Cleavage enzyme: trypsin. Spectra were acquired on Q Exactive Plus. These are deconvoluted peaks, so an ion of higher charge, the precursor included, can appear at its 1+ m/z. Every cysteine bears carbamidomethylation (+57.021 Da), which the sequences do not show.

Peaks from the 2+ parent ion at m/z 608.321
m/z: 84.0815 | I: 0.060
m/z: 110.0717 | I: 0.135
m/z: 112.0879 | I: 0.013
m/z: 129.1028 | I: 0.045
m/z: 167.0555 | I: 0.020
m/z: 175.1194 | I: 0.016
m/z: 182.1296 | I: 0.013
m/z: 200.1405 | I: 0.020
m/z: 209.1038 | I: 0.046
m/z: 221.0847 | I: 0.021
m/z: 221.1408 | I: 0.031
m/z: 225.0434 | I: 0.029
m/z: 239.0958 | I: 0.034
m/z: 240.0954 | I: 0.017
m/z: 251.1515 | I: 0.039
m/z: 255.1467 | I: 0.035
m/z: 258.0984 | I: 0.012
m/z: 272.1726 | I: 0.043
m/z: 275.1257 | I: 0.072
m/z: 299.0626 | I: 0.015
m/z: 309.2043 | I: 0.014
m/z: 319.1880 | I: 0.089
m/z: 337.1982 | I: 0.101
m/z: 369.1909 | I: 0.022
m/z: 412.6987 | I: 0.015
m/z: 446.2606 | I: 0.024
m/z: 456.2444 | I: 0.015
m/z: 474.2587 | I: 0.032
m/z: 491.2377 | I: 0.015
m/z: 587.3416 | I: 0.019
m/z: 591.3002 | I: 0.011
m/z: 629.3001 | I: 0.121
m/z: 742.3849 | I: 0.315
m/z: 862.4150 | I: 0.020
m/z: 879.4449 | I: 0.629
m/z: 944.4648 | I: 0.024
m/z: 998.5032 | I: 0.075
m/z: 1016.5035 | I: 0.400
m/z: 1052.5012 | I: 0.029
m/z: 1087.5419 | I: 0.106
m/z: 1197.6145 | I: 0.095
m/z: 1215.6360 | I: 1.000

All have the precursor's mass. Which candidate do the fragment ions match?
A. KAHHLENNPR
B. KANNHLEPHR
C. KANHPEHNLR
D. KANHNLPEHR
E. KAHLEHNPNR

A (KAHHLENNPR).

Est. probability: 99%
Peak annotations: [(84.0815, "imm. K-NH3"), (110.0717, "imm. H"), (112.0879, "imm. R-NH3"), (175.1194, "y1"), (182.1296, "b2-H2O"), (200.1405, "b2"), (209.1038, "int(AH)"), (251.1515, "int(HL)"), (255.1467, "y2-NH3"), (272.1726, "y2"), (275.1257, "int(HH)"), (309.2043, "a3"), (319.1880, "b3-H2O"), (337.1982, "b3"), (369.1909, "y3-NH3"), (446.2606, "a4"), (456.2444, "b4-H2O"), (474.2587, "b4"), (587.3416, "b5"), (629.3001, "y5"), (742.3849, "y6"), (862.4150, "y7-NH3"), (879.4449, "y7"), (944.4648, "b8"), (1016.5035, "y8"), (1087.5419, "y9"), (1215.6360, "prec")]